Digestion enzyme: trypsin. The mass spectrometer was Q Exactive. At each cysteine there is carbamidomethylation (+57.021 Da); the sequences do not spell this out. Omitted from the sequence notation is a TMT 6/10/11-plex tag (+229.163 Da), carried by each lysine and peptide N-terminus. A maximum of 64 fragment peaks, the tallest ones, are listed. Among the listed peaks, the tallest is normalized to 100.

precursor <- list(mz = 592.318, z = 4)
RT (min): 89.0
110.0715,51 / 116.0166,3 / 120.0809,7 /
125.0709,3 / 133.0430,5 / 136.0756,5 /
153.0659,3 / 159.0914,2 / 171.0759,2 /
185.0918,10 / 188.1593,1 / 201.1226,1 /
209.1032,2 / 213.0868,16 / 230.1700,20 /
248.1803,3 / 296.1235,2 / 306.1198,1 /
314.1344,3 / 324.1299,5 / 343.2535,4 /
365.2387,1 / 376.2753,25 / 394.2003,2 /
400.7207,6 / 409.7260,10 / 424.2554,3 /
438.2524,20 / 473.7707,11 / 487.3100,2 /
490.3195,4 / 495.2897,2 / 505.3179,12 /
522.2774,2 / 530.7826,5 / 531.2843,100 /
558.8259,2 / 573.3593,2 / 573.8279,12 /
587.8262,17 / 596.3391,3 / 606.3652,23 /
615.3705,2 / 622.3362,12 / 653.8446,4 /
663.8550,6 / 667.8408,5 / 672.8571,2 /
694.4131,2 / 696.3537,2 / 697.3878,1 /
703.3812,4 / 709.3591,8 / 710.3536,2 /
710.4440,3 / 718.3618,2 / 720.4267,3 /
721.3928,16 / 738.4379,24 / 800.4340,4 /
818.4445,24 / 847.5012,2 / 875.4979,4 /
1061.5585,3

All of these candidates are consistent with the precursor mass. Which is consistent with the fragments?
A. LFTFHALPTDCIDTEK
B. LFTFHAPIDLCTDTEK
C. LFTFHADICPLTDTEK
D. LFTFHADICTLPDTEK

LFTFHADICTLPDTEK, choice D.

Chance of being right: 99%
Peak annotations: 376.28 y1+ | 505.32 y2+ | 606.37 y3+ | 721.39 y4+ | 818.44 y5+ | 409.73 y5++ | 343.25 b1+ | 490.32 b2+ | 738.44 b4+ | 875.50 b5+ | 438.25 b5++ | 473.77 b6++ | 1061.56 b7+ | 531.28 b7++ | 587.83 b8++ | 667.84 b9++ | 718.36 b10++ | 487.31 y2-H2O+ | 703.38 y4-H2O+ | 800.43 y5-H2O+ | 400.72 y5-H2O++ | 573.36 b3-H2O+ | 720.43 b4-H2O+ | 522.28 b7-H2O++ | 709.36 b10-H2O++ | 710.44 a4+ | 847.50 a5+ | 185.09 int. PD-CO | 209.10 int. HA | 213.09 int. PD | 296.12 int. PDT-H2O | 314.13 int. PDT | 324.13 int. HAD | 110.07 Imm-H | 120.08 Imm-F | 133.04 Imm-C(cam) | 230.17 intact tag